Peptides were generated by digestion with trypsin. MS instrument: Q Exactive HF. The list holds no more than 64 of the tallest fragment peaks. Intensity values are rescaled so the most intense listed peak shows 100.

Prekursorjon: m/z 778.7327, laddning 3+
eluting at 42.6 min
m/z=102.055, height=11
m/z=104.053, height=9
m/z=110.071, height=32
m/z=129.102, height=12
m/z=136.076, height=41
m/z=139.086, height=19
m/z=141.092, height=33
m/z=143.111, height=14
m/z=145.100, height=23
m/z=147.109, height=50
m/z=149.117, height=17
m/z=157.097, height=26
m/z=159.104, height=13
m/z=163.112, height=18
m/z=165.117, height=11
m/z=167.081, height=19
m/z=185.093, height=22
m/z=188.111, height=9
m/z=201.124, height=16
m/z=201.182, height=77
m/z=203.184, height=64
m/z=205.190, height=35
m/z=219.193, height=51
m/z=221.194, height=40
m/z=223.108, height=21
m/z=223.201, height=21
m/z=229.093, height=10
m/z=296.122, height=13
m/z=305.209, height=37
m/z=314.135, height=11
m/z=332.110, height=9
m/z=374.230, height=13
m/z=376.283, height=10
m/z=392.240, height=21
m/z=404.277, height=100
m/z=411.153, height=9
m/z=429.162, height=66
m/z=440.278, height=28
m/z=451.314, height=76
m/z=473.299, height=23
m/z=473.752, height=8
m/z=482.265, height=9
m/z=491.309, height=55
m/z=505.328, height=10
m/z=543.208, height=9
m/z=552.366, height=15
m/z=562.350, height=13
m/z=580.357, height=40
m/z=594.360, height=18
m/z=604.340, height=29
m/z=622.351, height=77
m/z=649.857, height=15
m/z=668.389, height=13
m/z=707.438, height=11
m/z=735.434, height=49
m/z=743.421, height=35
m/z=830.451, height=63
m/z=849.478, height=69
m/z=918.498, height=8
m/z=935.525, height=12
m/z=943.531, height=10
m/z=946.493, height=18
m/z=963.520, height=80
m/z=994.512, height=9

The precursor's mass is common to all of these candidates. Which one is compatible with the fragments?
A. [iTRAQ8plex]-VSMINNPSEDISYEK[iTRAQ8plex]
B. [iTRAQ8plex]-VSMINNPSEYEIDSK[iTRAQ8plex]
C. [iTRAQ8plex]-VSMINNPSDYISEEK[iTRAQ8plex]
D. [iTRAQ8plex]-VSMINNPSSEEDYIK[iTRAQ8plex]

Chosen: A ([iTRAQ8plex]-VSMINNPSEDISYEK[iTRAQ8plex]). Per candidate, the matched b and y ions number 11 for A, 7 for B, 8 for C and 7 for D.

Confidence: strong
Peak identities:
- b1, 404.277
- b6, 963.520
- b3, 622.351
- y1, 451.314
- b5, 849.478
- y4, 830.451
- b2, 491.309
- b4, 735.434
- imm Y, 136.076
- y2, 580.357
- cleaved tag, 305.209
- y3, 743.421
- b3-H2O, 604.340
- internal-PS-CO, 157.097
- b2-H2O, 473.299
- internal-PS, 185.093
- internal-PS-H2O, 167.081
- a3, 594.360
- b6-NH3, 946.493
- internal-PSE-H2O, 296.122
- y2-H2O, 562.350
- a6, 935.525
- internal-PSE, 314.135
- a4, 707.438
- imm E, 102.055
- a1, 376.283
- y5, 943.531
- internal-NN, 229.093
- imm M, 104.053